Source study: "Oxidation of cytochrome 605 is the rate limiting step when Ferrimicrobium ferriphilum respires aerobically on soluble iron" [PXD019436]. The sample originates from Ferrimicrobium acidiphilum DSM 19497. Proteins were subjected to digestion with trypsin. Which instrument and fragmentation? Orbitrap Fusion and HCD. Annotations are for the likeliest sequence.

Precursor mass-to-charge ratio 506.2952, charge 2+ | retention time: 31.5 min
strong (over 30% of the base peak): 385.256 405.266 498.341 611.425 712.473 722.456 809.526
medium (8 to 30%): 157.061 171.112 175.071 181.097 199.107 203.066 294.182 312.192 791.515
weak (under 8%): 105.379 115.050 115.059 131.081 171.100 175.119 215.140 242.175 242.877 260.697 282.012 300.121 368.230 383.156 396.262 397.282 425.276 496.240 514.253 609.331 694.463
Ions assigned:
ion	m/z
y1 +R	175.119
y3 +PL	385.256
y4 +L	498.341
y5 +L	611.425
y6 +T	712.473
y7 +P	809.526
y7++	405.266
b2 +SD	203.066
b3 +P	300.121
b5 +TL	514.253
y3-NH3	368.230
y6-H2O	694.463
y7-H2O	791.515
y7-H2O++	396.262
b4-H2O	383.156
b5-H2O	496.240
b6-H2O	609.331
a2	175.071
internal PT-CO	171.112
internal PT-H2O	181.097
internal PT	199.107
internal TL	215.140
internal PTL-H2O	294.182
internal PTL	312.192
internal PTLL	425.276
Rank 1: SDPTLLPLR
Match confidence: 99%
PTMs: none | Elemental formula: C45H78N12O14 | Share of listed intensity explained: 90% | Bonds covered: 6 of 8 | Precursor neutral mass: 1010.576 Da